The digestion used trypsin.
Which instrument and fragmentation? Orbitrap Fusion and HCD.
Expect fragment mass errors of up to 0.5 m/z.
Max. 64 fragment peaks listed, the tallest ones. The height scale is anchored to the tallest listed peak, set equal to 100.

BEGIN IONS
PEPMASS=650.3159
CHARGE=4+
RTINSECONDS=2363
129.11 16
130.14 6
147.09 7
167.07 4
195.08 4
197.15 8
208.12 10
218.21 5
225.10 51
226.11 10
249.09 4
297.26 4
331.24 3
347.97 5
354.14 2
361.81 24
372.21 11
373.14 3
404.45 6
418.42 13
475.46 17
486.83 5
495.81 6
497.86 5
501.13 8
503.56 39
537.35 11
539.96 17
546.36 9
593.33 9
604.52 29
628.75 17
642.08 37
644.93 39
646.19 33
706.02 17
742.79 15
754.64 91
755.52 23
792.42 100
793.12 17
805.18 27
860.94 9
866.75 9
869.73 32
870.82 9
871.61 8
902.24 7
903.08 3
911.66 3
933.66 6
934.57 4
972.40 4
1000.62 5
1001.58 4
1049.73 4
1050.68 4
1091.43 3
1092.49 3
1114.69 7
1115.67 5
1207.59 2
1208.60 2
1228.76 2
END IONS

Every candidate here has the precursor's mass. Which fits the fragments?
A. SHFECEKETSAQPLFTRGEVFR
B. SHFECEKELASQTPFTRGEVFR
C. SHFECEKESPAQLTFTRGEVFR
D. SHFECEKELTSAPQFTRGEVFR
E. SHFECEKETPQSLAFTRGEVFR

Choice E, SHFECEKETPQSLAFTRGEVFR.

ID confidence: confident
Fragment annotation: y(11)^2 = 642.08; y(12)^2 +Q = 706.02; y(13)^2 +P = 754.64; y(13)^3 = 503.56; y(14)^2 +T = 805.18; y(15)^2 +E = 869.73; y(16)^2 +K = 933.66; y(18)^2 +CE = 1049.73; y(20)^3 +FE = 792.42; b(2) +SH = 225.10; b(3) +F = 372.21; b(4) +E = 501.13; b(8)^2 = 495.81; b(9) +T = 1091.43; b(9)^2 = 546.36; b(3)-18 = 354.14; b(8)-18 = 972.40; a(2) = 197.15; y(14)^3 or b(9)-18^2 = 537.35; y(15)-17^2 or y(15)-18^2 = 860.94; parent-18^4 = 646.19; b(3) iso1 = 373.14